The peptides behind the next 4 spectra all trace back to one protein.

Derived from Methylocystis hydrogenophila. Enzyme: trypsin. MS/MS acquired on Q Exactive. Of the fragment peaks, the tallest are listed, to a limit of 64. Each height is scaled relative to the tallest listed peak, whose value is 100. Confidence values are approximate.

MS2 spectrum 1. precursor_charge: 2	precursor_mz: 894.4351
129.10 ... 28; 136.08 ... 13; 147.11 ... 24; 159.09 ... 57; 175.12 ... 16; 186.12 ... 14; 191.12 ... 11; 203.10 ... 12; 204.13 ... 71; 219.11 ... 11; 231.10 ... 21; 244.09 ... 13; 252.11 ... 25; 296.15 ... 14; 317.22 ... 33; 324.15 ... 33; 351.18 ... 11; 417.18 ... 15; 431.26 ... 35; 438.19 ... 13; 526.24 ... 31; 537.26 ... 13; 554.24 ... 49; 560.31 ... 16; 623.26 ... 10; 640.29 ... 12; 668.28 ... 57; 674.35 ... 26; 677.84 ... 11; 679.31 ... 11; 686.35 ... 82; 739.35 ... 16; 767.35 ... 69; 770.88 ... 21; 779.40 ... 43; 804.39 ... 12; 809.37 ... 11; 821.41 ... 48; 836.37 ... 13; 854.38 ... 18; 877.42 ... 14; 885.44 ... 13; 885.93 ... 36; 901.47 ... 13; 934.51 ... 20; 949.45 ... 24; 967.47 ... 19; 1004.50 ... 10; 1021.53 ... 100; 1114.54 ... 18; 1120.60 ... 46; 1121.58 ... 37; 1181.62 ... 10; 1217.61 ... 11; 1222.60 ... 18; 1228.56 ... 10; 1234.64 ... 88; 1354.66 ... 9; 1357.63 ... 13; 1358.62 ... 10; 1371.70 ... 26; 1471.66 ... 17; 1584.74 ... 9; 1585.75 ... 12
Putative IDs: {"TEWHNVSIFNENLGK": "near certain, 99%"}
Fragment ions:
129.10 ... 28 [y1-H2O]; 136.08 ... 13 [none]; 147.11 ... 24 [y1]; 159.09 ... 57 [Imm-W]; 175.12 ... 16 [none]; 186.12 ... 14 [y2-H2O]; 191.12 ... 11 [none]; 203.10 ... 12 [a2]; 204.13 ... 71 [y2]; 219.11 ... 11 [none]; 231.10 ... 21 [b2]; 244.09 ... 13 [internal-NE]; 252.11 ... 25 [internal-HN]; 296.15 ... 14 [internal-WH-CO]; 317.22 ... 33 [y3]; 324.15 ... 33 [internal-WH]; 351.18 ... 11 [internal-HNV]; 417.18 ... 15 [b3]; 431.26 ... 35 [y4]; 438.19 ... 13 [internal-WHN]; 526.24 ... 31 [a4]; 537.26 ... 13 [internal-WHNV]; 554.24 ... 49 [b4]; 560.31 ... 16 [y5]; 623.26 ... 10 [none]; 640.29 ... 12 [a5]; 668.28 ... 57 [b5]; 674.35 ... 26 [y6]; 677.84 ... 11 [y12-NH3^2+]; 679.31 ... 11 [b11^2+]; 686.35 ... 82 [y12^2+]; 739.35 ... 16 [a6]; 767.35 ... 69 [b6]; 770.88 ... 21 [y13-NH3^2+]; 779.40 ... 43 [y13^2+]; 804.39 ... 12 [y7-NH3]; 809.37 ... 11 [none]; 821.41 ... 48 [y7]; 836.37 ... 13 [b7-H2O]; 854.38 ... 18 [b7]; 877.42 ... 14 [none]; 885.44 ... 13 [prec-H2O^2+]; 885.93 ... 36 [prec-NH3^2+]; 901.47 ... 13 [none]; 934.51 ... 20 [y8]; 949.45 ... 24 [b8-H2O]; 967.47 ... 19 [b8]; 1004.50 ... 10 [y9-NH3]; 1021.53 ... 100 [y9]; 1114.54 ... 18 [b9]; 1120.60 ... 46 [y10]; 1121.58 ... 37 [none]; 1181.62 ... 10 [none]; 1217.61 ... 11 [y11-NH3]; 1222.60 ... 18 [none]; 1228.56 ... 10 [b10]; 1234.64 ... 88 [y11]; 1354.66 ... 9 [none]; 1357.63 ... 13 [none]; 1358.62 ... 10 [none]; 1371.70 ... 26 [y12]; 1471.66 ... 17 [b12]; 1584.74 ... 9 [b13]; 1585.75 ... 12 [b13 isotope]

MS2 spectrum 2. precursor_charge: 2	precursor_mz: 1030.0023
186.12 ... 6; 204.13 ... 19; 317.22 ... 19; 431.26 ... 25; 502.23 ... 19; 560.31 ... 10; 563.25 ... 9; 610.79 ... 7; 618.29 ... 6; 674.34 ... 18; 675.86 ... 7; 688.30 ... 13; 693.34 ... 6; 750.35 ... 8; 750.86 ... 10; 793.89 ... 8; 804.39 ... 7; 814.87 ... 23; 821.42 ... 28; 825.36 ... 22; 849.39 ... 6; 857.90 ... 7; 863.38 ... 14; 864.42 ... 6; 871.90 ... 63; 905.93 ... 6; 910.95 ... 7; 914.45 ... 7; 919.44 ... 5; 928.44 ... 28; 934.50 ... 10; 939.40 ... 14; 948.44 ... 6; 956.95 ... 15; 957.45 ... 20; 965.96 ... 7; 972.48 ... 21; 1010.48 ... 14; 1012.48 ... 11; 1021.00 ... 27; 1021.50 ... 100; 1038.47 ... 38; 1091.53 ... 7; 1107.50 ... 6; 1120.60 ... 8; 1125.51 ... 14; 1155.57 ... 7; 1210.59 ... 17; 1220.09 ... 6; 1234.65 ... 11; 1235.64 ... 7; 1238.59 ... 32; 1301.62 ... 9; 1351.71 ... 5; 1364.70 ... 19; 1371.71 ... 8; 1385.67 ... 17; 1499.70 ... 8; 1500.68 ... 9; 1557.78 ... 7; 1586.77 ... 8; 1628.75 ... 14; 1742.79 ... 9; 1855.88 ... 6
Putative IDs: {"DRTEWHNVSIFNENLGK": "near certain, 99%"}
Fragment ions:
186.12 ... 6 [y2-H2O]; 204.13 ... 19 [y2]; 317.22 ... 19 [y3]; 431.26 ... 25 [y4]; 502.23 ... 19 [b4]; 560.31 ... 10 [y5]; 563.25 ... 9 [b9^2+]; 610.79 ... 7 [b10-H2O^2+]; 618.29 ... 6 [none]; 674.34 ... 18 [y6]; 675.86 ... 7 [none]; 688.30 ... 13 [b5]; 693.34 ... 6 [b11^2+]; 750.35 ... 8 [b12^2+]; 750.86 ... 10 [b12^2+ isotope]; 793.89 ... 8 [none]; 804.39 ... 7 [y7-NH3]; 814.87 ... 23 [b13^2+]; 821.42 ... 28 [y7]; 825.36 ... 22 [b6]; 849.39 ... 6 [none]; 857.90 ... 7 [none]; 863.38 ... 14 [b14-NH3^2+]; 864.42 ... 6 [none]; 871.90 ... 63 [b14^2+]; 905.93 ... 6 [none]; 910.95 ... 7 [none]; 914.45 ... 7 [none]; 919.44 ... 5 [b15-H2O^2+]; 928.44 ... 28 [b15^2+]; 934.50 ... 10 [y8]; 939.40 ... 14 [b7]; 948.44 ... 6 [b16-NH3^2+]; 956.95 ... 15 [b16^2+]; 957.45 ... 20 [b16^2+ isotope]; 965.96 ... 7 [none]; 972.48 ... 21 [y16^2+]; 1010.48 ... 14 [a8]; 1012.48 ... 11 [none]; 1021.00 ... 27 [prec-H2O^2+]; 1021.50 ... 100 [prec-NH3^2+]; 1038.47 ... 38 [b8]; 1091.53 ... 7 [none]; 1107.50 ... 6 [b9-H2O]; 1120.60 ... 8 [y10]; 1125.51 ... 14 [b9]; 1155.57 ... 7 [none]; 1210.59 ... 17 [a10]; 1220.09 ... 6 [none]; 1234.65 ... 11 [y11]; 1235.64 ... 7 [none]; 1238.59 ... 32 [b10]; 1301.62 ... 9 [none]; 1351.71 ... 5 [none]; 1364.70 ... 19 [none]; 1371.71 ... 8 [y12]; 1385.67 ... 17 [b11]; 1499.70 ... 8 [b12]; 1500.68 ... 9 [none]; 1557.78 ... 7 [y13]; 1586.77 ... 8 [none]; 1628.75 ... 14 [b13]; 1742.79 ... 9 [b14]; 1855.88 ... 6 [b15]

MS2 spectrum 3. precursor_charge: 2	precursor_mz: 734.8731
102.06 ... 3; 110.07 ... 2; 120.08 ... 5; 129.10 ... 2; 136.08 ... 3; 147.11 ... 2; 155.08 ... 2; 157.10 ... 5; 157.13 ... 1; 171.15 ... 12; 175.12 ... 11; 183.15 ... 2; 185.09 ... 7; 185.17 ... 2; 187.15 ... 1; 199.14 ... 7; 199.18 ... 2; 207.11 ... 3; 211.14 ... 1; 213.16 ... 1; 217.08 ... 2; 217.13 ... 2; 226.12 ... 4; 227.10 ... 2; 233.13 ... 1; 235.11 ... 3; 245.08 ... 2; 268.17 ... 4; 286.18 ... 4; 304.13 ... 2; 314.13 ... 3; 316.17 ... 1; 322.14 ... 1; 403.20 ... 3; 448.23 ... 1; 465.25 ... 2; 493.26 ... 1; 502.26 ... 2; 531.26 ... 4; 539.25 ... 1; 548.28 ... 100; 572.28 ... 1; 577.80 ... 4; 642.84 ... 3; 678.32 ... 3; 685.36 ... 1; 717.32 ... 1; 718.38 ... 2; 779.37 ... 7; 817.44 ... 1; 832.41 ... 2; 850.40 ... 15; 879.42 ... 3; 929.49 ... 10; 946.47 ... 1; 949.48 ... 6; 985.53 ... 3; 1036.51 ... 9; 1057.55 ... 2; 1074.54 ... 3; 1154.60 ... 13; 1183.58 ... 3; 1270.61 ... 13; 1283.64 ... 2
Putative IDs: {"VVSFSVATTESWR": "near certain, 99%"}
Fragment ions:
102.06 ... 3 [Imm-E]; 110.07 ... 2 [none]; 120.08 ... 5 [Imm-F]; 129.10 ... 2 [none]; 136.08 ... 3 [none]; 147.11 ... 2 [none]; 155.08 ... 2 [none]; 157.10 ... 5 [none]; 157.13 ... 1 [none]; 171.15 ... 12 [a2]; 175.12 ... 11 [y1]; 183.15 ... 2 [none]; 185.09 ... 7 [none]; 185.17 ... 2 [none]; 187.15 ... 1 [none]; 199.14 ... 7 [b2]; 199.18 ... 2 [none]; 207.11 ... 3 [none]; 211.14 ... 1 [none]; 213.16 ... 1 [none]; 217.08 ... 2 [none]; 217.13 ... 2 [none]; 226.12 ... 4 [none]; 227.10 ... 2 [none]; 233.13 ... 1 [none]; 235.11 ... 3 [none]; 245.08 ... 2 [none]; 268.17 ... 4 [b3-H2O]; 286.18 ... 4 [b3]; 304.13 ... 2 [internal-SFS-H2O]; 314.13 ... 3 [none]; 316.17 ... 1 [none]; 322.14 ... 1 [internal-SFS]; 403.20 ... 3 [none]; 448.23 ... 1 [y3]; 465.25 ... 2 [none]; 493.26 ... 1 [none]; 502.26 ... 2 [b5-H2O]; 531.26 ... 4 [none]; 539.25 ... 1 [none]; 548.28 ... 100 [none]; 572.28 ... 1 [none]; 577.80 ... 4 [none]; 642.84 ... 3 [none]; 678.32 ... 3 [y5]; 685.36 ... 1 [none]; 717.32 ... 1 [none]; 718.38 ... 2 [none]; 779.37 ... 7 [y6]; 817.44 ... 1 [none]; 832.41 ... 2 [none]; 850.40 ... 15 [y7]; 879.42 ... 3 [none]; 929.49 ... 10 [none]; 946.47 ... 1 [none]; 949.48 ... 6 [y8]; 985.53 ... 3 [none]; 1036.51 ... 9 [y9]; 1057.55 ... 2 [none]; 1074.54 ... 3 [none]; 1154.60 ... 13 [none]; 1183.58 ... 3 [y10]; 1270.61 ... 13 [y11]; 1283.64 ... 2 [none]

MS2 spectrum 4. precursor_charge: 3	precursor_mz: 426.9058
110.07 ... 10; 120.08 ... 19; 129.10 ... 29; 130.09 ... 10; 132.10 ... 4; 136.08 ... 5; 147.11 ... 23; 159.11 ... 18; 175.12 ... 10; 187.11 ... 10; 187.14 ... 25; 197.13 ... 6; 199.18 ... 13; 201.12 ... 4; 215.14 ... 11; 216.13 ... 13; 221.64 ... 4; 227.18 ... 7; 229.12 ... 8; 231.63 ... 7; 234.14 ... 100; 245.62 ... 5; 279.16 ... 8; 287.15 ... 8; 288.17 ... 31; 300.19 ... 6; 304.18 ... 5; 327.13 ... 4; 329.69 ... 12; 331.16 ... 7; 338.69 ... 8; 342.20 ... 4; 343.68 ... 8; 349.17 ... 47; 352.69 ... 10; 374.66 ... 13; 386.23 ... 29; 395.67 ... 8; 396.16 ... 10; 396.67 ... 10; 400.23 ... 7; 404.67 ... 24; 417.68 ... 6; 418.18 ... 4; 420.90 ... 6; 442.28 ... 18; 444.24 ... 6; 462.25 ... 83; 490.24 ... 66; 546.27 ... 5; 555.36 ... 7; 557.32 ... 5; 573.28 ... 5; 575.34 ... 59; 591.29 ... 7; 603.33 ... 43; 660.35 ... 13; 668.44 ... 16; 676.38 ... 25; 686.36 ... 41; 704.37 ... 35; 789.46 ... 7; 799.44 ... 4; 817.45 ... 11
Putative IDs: {"FRGELTLLDSK": "near certain, 99%"}
Fragment ions:
110.07 ... 10 [none]; 120.08 ... 19 [Imm-F]; 129.10 ... 29 [y1-H2O]; 130.09 ... 10 [y1-NH3]; 132.10 ... 4 [none]; 136.08 ... 5 [none]; 147.11 ... 23 [y1]; 159.11 ... 18 [none]; 175.12 ... 10 [none]; 187.11 ... 10 [none]; 187.14 ... 25 [internal-LT-CO]; 197.13 ... 6 [internal-LT-H2O]; 199.18 ... 13 [internal-LL-CO]; 201.12 ... 4 [internal-LD-CO]; 215.14 ... 11 [internal-LT]; 216.13 ... 13 [y2-H2O]; 221.64 ... 4 [none]; 227.18 ... 7 [internal-LL]; 229.12 ... 8 [internal-LD]; 231.63 ... 7 [y4^2+]; 234.14 ... 100 [y2]; 245.62 ... 5 [b4^2+]; 279.16 ... 8 [y5-H2O^2+]; 287.15 ... 8 [b2-NH3]; 288.17 ... 31 [y5^2+]; 300.19 ... 6 [none]; 304.18 ... 5 [b2]; 327.13 ... 4 [none]; 329.69 ... 12 [y6-H2O^2+]; 331.16 ... 7 [y3-H2O]; 338.69 ... 8 [y6^2+]; 342.20 ... 4 [internal-LLD]; 343.68 ... 8 [b6-H2O^2+]; 349.17 ... 47 [y3]; 352.69 ... 10 [b6^2+]; 374.66 ... 13 [none]; 386.23 ... 29 [y7-H2O^2+]; 395.67 ... 8 [none]; 396.16 ... 10 [none]; 396.67 ... 10 [none]; 400.23 ... 7 [b7-H2O^2+]; 404.67 ... 24 [none]; 417.68 ... 6 [none]; 418.18 ... 4 [none]; 420.90 ... 6 [prec-H2O^3+]; 442.28 ... 18 [none]; 444.24 ... 6 [y4-H2O]; 462.25 ... 83 [y4]; 490.24 ... 66 [b4]; 546.27 ... 5 [none]; 555.36 ... 7 [none]; 557.32 ... 5 [y10-H2O^2+]; 573.28 ... 5 [none]; 575.34 ... 59 [y5]; 591.29 ... 7 [none]; 603.33 ... 43 [b5]; 660.35 ... 13 [none]; 668.44 ... 16 [none]; 676.38 ... 25 [y6]; 686.36 ... 41 [b6-H2O]; 704.37 ... 35 [b6]; 789.46 ... 7 [y7]; 799.44 ... 4 [b7-H2O]; 817.45 ... 11 [b7]

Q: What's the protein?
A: Single-stranded DNA-binding protein (ssb, A0ABX6EFI9, Methylocystis rosea).

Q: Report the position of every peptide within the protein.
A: VVSFSVATTESWR (29-41), DRTEWHNVSIFNENLGK (50-66), TEWHNVSIFNENLGK (52-66), FRGELTLLDSK (107-117).

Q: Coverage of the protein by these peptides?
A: They cover 41 of 167 residues (25%).